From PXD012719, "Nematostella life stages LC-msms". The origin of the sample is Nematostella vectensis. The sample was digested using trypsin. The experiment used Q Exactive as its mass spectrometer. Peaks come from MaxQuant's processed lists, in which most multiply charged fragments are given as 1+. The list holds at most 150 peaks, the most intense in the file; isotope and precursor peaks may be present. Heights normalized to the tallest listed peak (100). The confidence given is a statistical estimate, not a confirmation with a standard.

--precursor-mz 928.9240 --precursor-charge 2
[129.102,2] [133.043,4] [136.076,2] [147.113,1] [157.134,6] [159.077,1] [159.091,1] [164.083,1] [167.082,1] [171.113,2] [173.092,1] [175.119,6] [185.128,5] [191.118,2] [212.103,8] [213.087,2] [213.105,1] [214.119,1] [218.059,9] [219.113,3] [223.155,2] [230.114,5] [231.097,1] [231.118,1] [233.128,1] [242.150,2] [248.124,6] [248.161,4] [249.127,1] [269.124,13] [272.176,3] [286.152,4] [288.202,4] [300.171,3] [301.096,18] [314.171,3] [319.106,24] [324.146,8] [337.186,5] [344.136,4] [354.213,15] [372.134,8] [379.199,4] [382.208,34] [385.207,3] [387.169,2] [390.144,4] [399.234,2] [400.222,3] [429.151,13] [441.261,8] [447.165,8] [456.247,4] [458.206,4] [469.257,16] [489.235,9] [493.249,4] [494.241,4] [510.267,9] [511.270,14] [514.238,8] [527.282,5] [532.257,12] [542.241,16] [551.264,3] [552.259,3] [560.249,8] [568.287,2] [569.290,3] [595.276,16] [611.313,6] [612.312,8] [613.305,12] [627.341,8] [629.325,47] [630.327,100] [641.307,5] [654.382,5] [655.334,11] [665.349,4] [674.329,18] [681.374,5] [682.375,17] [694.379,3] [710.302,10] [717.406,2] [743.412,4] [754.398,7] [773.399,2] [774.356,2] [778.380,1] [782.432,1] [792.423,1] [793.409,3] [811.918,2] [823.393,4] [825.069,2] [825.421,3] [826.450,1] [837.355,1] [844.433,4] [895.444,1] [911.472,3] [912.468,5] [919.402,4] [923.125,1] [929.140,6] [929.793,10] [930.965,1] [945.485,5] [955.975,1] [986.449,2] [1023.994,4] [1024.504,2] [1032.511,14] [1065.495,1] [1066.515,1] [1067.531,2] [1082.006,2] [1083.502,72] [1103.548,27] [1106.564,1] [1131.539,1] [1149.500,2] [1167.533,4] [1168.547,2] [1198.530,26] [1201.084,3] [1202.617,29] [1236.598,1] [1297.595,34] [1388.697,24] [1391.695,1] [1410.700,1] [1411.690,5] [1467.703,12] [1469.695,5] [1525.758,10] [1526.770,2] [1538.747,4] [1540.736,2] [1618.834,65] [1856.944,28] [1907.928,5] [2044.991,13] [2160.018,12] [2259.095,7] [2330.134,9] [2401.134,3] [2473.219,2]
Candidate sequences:
1. C(cam)GTAGIVDPYLDSEMTK (prob. 99%)
Formula: C78H125N19O29S2; Calculated mass: 1855.8332 Da; Mass error: +0.1 ppm; Explained intensity: 30%; Specificity: one end was not made by the enzyme
Peaks accounted for: 147.113 [y1] | 248.161 [y2] | 379.199 [y3] | 595.276 [y5] | 710.302 [y6] | 823.393 [y7] | 986.449 [y8] | 1083.502 [y9] | 1198.530 [y10] | 1297.595 [y11] | 1467.703 [y13] | 1538.747 [y14] | 218.059 [b2] | 319.106 [b3] | 390.144 [b4] | 447.165 [b5] | 560.249 [b6] | 129.102 [y1-H2O] | 1065.495 [y9-H2O] | 301.096 [b3-H2O] | 372.134 [b4-H2O] | 429.151 [b5-H2O] | 542.241 [b6-H2O] | 641.307 [b7-H2O] | 133.043 [a1] | 532.257 [a6] | 212.103 [internal-GTA-H2O] | 230.114 [internal-GTA] | 242.150 [internal-AGI] | 385.207 [internal-GIVD] | 489.235 [internal-DPYL] | 136.076 [Imm-Y] | 213.105 [internal-GTA-H2O M+1] | 231.118 [internal-GTA M+1]